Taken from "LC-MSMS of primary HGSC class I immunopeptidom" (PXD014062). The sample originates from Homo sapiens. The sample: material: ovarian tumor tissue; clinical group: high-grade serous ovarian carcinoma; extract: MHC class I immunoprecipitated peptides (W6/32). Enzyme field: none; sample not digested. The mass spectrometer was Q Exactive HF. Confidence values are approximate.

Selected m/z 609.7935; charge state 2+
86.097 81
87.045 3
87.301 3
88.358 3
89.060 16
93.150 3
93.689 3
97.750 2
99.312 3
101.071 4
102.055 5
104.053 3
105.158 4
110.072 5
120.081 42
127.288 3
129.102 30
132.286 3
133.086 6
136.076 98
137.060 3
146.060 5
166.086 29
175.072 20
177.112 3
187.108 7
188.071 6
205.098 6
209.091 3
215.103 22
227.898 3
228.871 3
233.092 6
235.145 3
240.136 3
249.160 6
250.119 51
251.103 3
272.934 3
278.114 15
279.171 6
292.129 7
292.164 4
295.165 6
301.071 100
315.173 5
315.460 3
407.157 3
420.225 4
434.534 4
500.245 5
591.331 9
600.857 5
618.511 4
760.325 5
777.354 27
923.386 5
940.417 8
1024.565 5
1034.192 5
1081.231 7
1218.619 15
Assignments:
- 166.086: y1+ +F
- 279.171: y2+ +L
- 278.114: b2+ +NY
- 407.157: b3+ +E
- 777.354: b6+ +NKQ
- 940.417: b7+ +Y
- 760.325: b6-NH3+
- 923.386: b7-NH3+
- 250.119: a2+
- 292.129: int QY
- 420.225: int KQY
- 500.245: int ENKQ
- 86.097: imm. L/I
- 101.071: imm. Q
- 102.055: imm. E
- 120.081: imm. F
- 136.076: imm. Y
Possible identities:
- NYENKQYLF (prob. 98%)
Calculated mass: 1217.5717 Da; Bond coverage: 5 of 8; Taxon: Homo sapiens; Order taken from the database: N1-Y2, N4-Q6